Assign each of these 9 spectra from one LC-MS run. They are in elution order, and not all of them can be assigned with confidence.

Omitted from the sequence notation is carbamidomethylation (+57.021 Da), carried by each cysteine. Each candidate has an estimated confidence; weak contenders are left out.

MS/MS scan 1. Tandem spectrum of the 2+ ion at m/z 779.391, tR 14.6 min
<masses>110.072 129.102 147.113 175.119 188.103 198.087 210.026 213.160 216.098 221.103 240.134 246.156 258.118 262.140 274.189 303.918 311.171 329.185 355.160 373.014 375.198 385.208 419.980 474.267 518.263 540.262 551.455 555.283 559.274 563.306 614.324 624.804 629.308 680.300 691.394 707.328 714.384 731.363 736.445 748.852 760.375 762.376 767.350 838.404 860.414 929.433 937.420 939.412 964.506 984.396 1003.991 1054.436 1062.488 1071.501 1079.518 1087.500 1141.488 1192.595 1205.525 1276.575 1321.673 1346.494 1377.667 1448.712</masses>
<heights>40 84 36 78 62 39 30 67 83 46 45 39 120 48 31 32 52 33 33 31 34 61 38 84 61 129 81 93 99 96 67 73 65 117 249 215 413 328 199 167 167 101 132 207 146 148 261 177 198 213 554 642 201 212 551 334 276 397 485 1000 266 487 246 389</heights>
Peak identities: no assignments
ID: unassigned

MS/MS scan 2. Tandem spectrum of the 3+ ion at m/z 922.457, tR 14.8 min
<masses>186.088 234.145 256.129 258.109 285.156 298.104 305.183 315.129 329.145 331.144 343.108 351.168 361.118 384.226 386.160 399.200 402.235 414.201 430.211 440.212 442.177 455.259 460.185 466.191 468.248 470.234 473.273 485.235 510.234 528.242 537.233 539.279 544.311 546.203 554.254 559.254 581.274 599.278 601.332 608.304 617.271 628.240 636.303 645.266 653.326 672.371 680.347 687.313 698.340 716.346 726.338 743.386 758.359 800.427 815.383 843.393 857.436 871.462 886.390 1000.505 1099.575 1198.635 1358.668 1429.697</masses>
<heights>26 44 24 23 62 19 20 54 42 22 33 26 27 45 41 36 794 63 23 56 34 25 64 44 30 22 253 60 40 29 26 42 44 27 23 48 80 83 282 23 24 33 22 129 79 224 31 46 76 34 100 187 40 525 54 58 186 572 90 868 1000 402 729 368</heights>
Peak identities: no assignments
ID: no confident match

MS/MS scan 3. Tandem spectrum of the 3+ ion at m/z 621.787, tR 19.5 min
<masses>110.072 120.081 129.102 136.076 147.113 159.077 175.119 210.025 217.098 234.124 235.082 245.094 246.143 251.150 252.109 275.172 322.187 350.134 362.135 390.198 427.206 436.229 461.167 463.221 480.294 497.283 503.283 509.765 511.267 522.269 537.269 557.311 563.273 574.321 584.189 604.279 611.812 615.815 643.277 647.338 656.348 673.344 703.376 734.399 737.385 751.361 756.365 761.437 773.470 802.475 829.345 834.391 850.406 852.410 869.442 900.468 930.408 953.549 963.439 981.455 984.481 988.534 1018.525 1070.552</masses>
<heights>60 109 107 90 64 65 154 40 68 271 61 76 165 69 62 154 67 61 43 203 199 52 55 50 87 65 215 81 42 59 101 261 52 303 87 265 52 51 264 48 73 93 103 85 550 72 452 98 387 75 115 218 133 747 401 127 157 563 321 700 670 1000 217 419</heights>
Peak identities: no assignments
ID: unidentified

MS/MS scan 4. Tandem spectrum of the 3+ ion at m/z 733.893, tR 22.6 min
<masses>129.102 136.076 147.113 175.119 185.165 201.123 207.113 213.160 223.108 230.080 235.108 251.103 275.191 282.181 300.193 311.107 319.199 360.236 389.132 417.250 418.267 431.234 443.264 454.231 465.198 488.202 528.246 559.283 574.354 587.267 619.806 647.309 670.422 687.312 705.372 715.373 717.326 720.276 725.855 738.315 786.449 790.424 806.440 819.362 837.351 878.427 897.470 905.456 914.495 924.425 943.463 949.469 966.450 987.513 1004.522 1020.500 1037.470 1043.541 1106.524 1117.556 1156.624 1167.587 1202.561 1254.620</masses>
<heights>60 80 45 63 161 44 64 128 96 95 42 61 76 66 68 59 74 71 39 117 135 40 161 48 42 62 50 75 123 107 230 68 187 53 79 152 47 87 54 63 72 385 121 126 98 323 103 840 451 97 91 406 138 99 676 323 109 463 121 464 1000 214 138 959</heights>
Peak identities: no assignments
ID: none found
Some peaks fit a peptide that may have been co-isolated: VLSYVDSEGVVTAK/2 at m/z 733.89, with y1 = 147.113; b2 = 213.160; b3 = 300.193; y3 = 319.199; y4 = 418.267; y6 = 574.354; y9 = 905.456; y10 = 1004.522; y11 = 1167.587; y12 = 1254.620

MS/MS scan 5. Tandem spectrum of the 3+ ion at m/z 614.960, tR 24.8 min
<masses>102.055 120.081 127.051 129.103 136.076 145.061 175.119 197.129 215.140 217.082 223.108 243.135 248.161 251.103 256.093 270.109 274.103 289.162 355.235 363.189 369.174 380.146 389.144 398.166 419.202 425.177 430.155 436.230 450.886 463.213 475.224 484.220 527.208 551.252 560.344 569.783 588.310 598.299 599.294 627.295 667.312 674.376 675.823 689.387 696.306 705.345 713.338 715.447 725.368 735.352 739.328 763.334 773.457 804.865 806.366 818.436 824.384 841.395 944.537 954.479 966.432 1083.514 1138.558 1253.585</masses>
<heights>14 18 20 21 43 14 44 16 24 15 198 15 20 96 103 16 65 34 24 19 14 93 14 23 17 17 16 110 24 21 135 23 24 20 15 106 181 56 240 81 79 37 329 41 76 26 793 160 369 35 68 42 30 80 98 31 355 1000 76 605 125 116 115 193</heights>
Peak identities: no assignments
ID: no peptide assigned

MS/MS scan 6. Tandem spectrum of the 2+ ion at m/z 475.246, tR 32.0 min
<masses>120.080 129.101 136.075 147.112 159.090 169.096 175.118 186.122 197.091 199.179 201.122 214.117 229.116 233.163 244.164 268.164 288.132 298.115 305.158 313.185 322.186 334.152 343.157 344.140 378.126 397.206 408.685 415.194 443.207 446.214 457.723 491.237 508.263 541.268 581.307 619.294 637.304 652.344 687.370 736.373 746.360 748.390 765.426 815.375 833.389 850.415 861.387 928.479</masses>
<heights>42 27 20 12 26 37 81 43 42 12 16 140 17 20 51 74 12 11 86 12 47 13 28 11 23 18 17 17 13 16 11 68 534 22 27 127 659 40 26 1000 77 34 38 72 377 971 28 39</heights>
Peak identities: no assignments
ID: none found

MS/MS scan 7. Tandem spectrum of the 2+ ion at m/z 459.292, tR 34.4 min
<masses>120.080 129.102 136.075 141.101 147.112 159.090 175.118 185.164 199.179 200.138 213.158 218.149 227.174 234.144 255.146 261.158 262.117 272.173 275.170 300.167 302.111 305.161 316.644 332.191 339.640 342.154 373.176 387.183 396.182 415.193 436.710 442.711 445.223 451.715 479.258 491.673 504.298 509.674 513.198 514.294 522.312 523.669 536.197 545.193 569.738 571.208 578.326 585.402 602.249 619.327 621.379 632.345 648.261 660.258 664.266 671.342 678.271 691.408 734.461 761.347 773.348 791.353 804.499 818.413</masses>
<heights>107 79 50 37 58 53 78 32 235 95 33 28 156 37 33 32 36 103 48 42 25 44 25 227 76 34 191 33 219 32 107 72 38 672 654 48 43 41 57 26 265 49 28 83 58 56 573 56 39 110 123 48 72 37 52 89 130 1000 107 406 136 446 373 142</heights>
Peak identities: y1 +K = 147.112; y2 +A = 218.149; y5 +NFV = 578.326; y6 +L = 691.408; y7 +I = 804.499; b2 +II = 227.174; y1-18 = 129.102; y2-18 = 200.138; a2 = 199.179; immonium F = 120.080
ID: IILNFVAK (confidence 75%)

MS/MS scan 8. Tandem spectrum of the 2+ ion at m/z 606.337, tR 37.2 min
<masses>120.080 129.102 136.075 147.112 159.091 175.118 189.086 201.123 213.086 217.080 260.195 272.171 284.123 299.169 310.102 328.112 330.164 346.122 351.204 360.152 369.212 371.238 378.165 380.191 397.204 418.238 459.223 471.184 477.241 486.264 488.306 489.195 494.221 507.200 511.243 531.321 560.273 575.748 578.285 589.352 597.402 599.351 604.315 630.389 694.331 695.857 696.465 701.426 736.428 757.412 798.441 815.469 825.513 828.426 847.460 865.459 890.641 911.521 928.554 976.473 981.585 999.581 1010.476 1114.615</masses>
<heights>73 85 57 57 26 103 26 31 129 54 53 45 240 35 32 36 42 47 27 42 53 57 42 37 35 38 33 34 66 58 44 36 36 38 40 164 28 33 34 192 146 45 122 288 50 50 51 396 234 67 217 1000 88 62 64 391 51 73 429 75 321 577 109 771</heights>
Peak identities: no assignments
ID: unassigned

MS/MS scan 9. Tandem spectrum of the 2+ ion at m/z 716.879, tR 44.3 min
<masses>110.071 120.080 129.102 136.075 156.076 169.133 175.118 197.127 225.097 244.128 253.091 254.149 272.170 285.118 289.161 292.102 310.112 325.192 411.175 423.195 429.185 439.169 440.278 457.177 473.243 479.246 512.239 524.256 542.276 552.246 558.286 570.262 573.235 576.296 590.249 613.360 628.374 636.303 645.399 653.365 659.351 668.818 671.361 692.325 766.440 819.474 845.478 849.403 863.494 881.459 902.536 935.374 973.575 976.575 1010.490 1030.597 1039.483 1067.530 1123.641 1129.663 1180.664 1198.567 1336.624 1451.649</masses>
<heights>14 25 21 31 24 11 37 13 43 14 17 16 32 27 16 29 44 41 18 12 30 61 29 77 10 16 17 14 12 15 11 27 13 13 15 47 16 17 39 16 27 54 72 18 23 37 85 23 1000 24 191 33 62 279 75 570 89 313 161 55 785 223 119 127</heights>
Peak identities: no assignments
ID: no confident match

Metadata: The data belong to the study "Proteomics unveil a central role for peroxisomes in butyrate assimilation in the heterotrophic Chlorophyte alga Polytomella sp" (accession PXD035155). Taxon: Polytomella sp. SAG 198.80. The study asks which metabolic pathways let the non-photosynthetic green alga Polytomella sp. assimilate butyrate, a volatile fatty acid found in dark fermentation effluents. Cells were grown on acetate or butyrate at 1 gC/L, sampled in exponential phase and compared by label-free quantitative proteomics, with three biological replicates per carbon source. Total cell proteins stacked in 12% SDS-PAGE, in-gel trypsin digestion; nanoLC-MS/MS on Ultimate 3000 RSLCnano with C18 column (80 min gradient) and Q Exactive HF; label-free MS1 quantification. The sample: strain: SAG 198.80; material: cells; medium: HAP medium with acetate (1 gC/L); time: exponential growth phase. The protein sample was treated with trypsin for digestion. MS used: Q Exactive HF.